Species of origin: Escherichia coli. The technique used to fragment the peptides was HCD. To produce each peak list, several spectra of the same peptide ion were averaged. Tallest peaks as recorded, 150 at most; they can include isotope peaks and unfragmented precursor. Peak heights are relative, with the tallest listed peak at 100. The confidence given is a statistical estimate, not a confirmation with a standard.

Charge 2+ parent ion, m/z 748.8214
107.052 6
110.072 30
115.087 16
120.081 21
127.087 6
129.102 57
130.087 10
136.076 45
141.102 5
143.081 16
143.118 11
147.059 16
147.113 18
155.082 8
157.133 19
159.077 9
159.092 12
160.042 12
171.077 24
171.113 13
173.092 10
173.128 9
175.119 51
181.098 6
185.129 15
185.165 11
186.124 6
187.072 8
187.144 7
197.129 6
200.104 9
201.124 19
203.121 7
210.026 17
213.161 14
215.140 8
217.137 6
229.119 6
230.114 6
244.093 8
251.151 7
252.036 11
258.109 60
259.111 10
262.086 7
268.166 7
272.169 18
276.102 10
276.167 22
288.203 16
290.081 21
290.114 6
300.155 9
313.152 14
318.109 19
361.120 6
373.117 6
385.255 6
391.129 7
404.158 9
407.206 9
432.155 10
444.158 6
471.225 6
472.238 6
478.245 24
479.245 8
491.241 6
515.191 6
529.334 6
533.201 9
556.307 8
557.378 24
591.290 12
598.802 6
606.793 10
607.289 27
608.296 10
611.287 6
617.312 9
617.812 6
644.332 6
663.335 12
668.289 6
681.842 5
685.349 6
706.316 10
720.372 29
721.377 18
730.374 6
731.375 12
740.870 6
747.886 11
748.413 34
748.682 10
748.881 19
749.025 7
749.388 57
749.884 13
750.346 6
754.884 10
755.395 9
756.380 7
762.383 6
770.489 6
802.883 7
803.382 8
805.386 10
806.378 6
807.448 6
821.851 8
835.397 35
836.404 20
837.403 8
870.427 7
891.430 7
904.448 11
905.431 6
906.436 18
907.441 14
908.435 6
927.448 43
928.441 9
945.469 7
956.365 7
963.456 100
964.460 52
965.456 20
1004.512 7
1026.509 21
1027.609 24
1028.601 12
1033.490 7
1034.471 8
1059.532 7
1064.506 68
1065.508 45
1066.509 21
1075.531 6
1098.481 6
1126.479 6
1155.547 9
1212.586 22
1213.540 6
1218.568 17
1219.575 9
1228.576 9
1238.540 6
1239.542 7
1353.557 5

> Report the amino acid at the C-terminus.
Arginine [R].

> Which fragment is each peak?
{"175.12": "y1", "276.17": "y2", "407.21": "y3", "478.25": "y4", "607.29": "y5", "720.37": "y6", "835.40": "y7", "906.44": "y8", "963.46": "y9", "1064.51": "y10", "1239.54": "y11", "143.08": "b2", "258.11": "b3", "115.09": "a2", "230.11": "a3", "244.09": "int(GAD)", "300.16": "int(ADI)", "259.11": "b3 isotope", "479.25": "y4 isotope", "608.30": "y5 isotope", "721.38": "y6 isotope", "836.40": "y7 isotope", "837.40": "y7 2nd isotope", "907.44": "y8 isotope", "908.44": "y8 2nd isotope", "964.46": "y9 isotope", "965.46": "y9 2nd isotope", "1065.51": "y10 isotope", "1066.51": "y10 2nd isotope"}

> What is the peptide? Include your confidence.
AADM(co2)TGADIEAMTR
Match confidence: 99%

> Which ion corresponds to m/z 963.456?
m/z 963.456 = y9; the last 9 residues (GADIEAMTR), charge 1+.

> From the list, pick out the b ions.
b2 and b3.